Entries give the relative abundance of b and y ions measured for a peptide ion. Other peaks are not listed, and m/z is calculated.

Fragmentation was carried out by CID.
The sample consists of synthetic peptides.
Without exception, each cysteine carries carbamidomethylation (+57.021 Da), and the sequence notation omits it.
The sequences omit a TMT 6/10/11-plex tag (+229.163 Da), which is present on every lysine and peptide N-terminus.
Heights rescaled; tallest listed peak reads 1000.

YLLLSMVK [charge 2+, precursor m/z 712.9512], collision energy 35
376.276;450 = y1
393.234;480 = b1
475.344;400 = y2
506.318;730 = b2
606.385;360 = y3
619.402;990 = b3
693.417;1000 = y4
732.486;620 = b4
806.501;830 = y5
819.518;380 = b5
919.585;640 = y6
950.558;200 = b6
1032.669;590 = y7
1049.627;350 = b7

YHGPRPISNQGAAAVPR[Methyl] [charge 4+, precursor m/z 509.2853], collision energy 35
189.135;70 = y1
264.169;50 = y5++
265.650;40 = b2++
286.187;60 = y2
294.161;30 = b3++
299.687;20 = y6++
313.178;10 = b6+++
328.198;20 = y7++
342.687;20 = b4++
379.884;50 = b8+++
385.256;170 = y3
392.227;30 = y8++
393.234;40 = b1
417.898;70 = b9+++
420.738;20 = b5++
449.249;30 = y9++
450.925;10 = y13+++
456.293;480 = y4
460.584;430 = b10+++
469.264;100 = b6++
479.591;1000 = b11+++
483.276;30 = y14+++
502.283;180 = y15+++
503.270;790 = b12+++
525.806;620 = b7++
526.949;710 = b13+++
527.330;120 = y5
530.292;100 = b2
547.969;50 = y16+++
549.307;10 = y11++
550.628;260 = b14+++
569.322;10 = b8++
583.651;140 = b15+++
587.314;150 = b3
597.833;90 = y12++
598.367;110 = y6
616.002;80 = b16+++
626.343;290 = b9++
655.389;120 = y7
675.884;10 = y13++
684.367;70 = b4
690.373;130 = b10++
718.883;200 = b11++
724.410;20 = y14++
752.921;60 = y15++
754.402;150 = b12++
783.447;10 = y8
789.921;20 = b13++
825.439;20 = b14++
840.468;10 = b5

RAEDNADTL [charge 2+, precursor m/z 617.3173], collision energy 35
233.150;10 = y2
351.193;110 = b4++
386.271;20 = b1
408.214;30 = b5++
443.733;30 = b6++
457.308;10 = b2
501.246;1000 = b7++
533.257;20 = y5
551.770;160 = b8++
586.351;150 = b3
701.378;90 = b4
815.421;30 = b5
848.363;60 = y8
886.458;10 = b6
1001.485;30 = b7